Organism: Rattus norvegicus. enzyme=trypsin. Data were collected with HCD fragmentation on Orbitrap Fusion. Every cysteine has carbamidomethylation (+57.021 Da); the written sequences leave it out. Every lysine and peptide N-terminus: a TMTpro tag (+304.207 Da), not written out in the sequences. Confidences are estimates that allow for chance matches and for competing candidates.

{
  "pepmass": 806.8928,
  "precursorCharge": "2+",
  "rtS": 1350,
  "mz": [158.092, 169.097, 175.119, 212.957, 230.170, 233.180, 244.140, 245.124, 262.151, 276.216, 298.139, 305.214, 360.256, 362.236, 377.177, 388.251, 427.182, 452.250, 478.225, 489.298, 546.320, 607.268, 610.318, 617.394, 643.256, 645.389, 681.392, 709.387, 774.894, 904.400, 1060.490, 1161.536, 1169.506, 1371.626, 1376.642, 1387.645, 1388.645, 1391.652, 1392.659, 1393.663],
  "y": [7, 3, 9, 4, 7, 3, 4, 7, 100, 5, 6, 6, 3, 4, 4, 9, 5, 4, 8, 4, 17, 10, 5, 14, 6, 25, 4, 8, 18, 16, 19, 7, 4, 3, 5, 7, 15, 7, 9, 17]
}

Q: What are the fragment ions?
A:
y1	175.119
y2	262.151
y3	377.177
y4	478.225
y5	607.268
y8	904.400
y10	1060.490
y11	1161.536
b1	452.250
b3	610.318
b4	709.387
y1-NH3	158.092
y2-H2O	244.140
y2-NH3	245.124
b2-CH4SO	489.298
b3-CH4SO	546.320
b4-CH4SO	645.389
a4	681.392
precursor-CH4SO 2+	774.894
internal-PA	169.097
internal-PAE	298.139
internal-PAEE	427.182
internal-PAEETD	643.256
cleaved tag	305.214

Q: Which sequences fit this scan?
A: M(+15.99)TGVPAEETDSR
Est. probability: 99%

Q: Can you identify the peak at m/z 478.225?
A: You are looking at y4 at m/z 478.225, which corresponds to the last 4 residues (TDSR), charge 1+.

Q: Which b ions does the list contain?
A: b1, b3 and b4.